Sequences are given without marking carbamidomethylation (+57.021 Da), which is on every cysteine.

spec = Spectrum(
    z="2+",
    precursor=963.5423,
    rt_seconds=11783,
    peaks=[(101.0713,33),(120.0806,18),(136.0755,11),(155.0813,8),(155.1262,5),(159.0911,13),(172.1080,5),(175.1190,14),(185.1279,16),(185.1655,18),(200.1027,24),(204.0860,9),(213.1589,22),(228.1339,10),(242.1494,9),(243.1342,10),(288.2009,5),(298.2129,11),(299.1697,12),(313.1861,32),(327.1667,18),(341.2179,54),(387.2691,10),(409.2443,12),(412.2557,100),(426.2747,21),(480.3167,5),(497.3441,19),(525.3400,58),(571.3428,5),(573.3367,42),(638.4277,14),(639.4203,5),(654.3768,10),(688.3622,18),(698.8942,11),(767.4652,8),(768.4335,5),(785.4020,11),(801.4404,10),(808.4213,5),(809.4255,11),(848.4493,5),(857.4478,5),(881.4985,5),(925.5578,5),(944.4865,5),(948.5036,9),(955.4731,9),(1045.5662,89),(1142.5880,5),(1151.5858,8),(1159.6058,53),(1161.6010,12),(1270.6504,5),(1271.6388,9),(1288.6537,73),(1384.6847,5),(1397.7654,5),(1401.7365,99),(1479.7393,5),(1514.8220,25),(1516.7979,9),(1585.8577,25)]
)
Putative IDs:
1. LVQAIIENPFLN[+0.9840]GEVIR | 99%
Modified residues: deamidation on N12
Formula: C88H144N22O26
Bonds covered: 14 of 16
Protein: 3-hydroxyacyl-CoA dehydrogenase type-2 (HSD17B10, Q99714)
Position in protein: 236-252
Protein's organism: Homo sapiens
Observed mass: 1925.070 Da
Residues whose order the peaks leave open: L1-V2, G13-E14
Peak identities: 101.0713 [imm. Q] | 120.0806 [imm. F] | 172.1080 [int(QA-CO)] | 175.1190 [y1] | 185.1279 [int(AI)] | 185.1655 [a2] | 200.1027 [int(QA)] | 213.1589 [b2] | 228.1339 [int(VQ)] | 243.1342 [int(IE)] | 288.2009 [y2] | 298.2129 [int(AII)] | 299.1697 [int(VQA)] | 313.1861 [int(QAI)] | 341.2179 [b3] | 387.2691 [y3] | 412.2557 [b4] | 497.3441 [a5] | 525.3400 [b5] | 573.3367 [y5] | 638.4277 [b6] | 688.3622 [y6] | 767.4652 [b7] | 801.4404 [y7] | 848.4493 [y15-H2O^2] | 881.4985 [b8] | 948.5036 [y8] | 1045.5662 [y9] | 1142.5880 [y10-NH3] | 1159.6058 [y10] | 1270.6504 [y11-H2O] | 1271.6388 [y11-NH3] | 1288.6537 [y11] | 1401.7365 [y12] | 1514.8220 [y13] | 1585.8577 [y14]

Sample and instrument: Sample: Homo sapiens. Experimental condition: material: breast tumour tissue (FFPE) spiked with super-SILAC mix. The experiment used HCD for fragmentation.